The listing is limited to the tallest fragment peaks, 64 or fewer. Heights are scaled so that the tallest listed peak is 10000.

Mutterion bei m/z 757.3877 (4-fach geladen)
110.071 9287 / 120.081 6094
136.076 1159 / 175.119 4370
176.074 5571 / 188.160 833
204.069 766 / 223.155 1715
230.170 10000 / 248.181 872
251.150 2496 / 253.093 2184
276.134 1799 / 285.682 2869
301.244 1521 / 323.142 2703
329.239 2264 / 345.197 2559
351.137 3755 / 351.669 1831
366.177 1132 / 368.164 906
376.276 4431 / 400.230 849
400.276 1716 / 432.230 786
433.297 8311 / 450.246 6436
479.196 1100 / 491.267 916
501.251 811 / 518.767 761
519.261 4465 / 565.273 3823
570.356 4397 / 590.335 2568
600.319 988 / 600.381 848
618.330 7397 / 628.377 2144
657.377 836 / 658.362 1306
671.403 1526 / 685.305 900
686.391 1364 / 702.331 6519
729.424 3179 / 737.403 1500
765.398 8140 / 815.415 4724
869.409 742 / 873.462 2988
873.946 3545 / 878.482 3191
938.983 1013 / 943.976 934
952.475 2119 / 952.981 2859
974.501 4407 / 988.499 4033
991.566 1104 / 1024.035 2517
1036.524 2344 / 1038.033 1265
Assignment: [TMT6plex]-DSSVFILGNTDRPDASAVHLHDFQR (confidence 99%)
Formula: C129[13C]4H205N38[15N]O42 | Mass error: +0.3 ppm | Share of listed intensity explained: 62% | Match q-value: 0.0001 | Order not fixed by the main ion series: G8-D14, A15-S16, F23-Q24
Fragment annotation:
175.12,y1
450.25,y3
565.27,y4
702.33,y5
351.67,y5++
815.42,y6
952.48,y7
345.20,b1
432.23,b2
519.26,b3
618.33,b4
765.40,b5
878.48,b6
991.57,b7
873.95,b14++
952.98,b16++
988.50,b17++
1038.03,b18++
685.31,y5-NH3
501.25,b3-H2O
600.32,b4-H2O
943.98,b16-H2O++
491.27,a3
590.34,a4
737.40,a5
223.16,int(HL-CO)
251.15,int(HL)
253.09,int(HD)
276.13,int(FQ)
366.18,int(LHD)
110.07,imm(H)
120.08,imm(F)
230.17,whole tag

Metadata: Organism(s): Sus scrofa domesticus. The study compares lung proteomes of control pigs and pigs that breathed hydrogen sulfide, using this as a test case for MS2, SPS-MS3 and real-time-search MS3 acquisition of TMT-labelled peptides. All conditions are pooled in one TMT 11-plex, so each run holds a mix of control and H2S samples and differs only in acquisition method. Lung proteins extracted by boiling in SDS/NP-40 lysis buffer, BCA and in-gel quantitation, TMT 11-plex labelling, peptide fractionation, Orbitrap LC-MS with MS2, SPS-MS3 or RTS-MS3 acquisition. Conditions of this sample: material: lung tissue; tmt mix: control and hydrogen sulfide inhalation lung samples; fraction: fraction 4. Enzyme used for proteolysis: trypsin. The fragmentation method was HCD, and the measurements were made on Orbitrap Fusion Lumos.